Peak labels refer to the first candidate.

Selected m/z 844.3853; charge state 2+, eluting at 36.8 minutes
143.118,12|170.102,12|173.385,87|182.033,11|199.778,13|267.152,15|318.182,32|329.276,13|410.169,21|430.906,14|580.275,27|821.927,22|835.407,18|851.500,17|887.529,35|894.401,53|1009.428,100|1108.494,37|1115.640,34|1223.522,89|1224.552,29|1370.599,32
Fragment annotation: 894.40 is y_8, 1009.43 is y_9 +D, 1108.49 is y_10 +V, 1223.52 is y_11 +D, 1370.60 is y_12 +F, 318.18 is b_3 +AVF, 580.28 is b_5 +FD, 143.12 is a_2, 410.17 is internal FFD
Proposed sequence: AVFFDVDGTMAETER (confidence 90%)
Chemical formula: C73H110N18O26S
Calculated monoisotopic mass: 1686.7559 Da
Mass error: +0.1 ppm
Bonds covered: 5 of 14
Source protein: Phosphorylated carbohydrates phosphatase (FEAC_25140, A0A0D8FU21)
Measured neutral mass: 1686.756 Da
Order not shown by the fragments: A1-F3, G8-R15

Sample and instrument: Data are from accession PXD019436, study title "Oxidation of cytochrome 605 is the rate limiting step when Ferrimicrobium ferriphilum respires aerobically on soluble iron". The material is from Ferrimicrobium acidiphilum DSM 19497. Sample conditions: strain: DSM 19497; material: cells. Digestion of the proteins employed trypsin. Instrument: Orbitrap Fusion (fragmentation by HCD).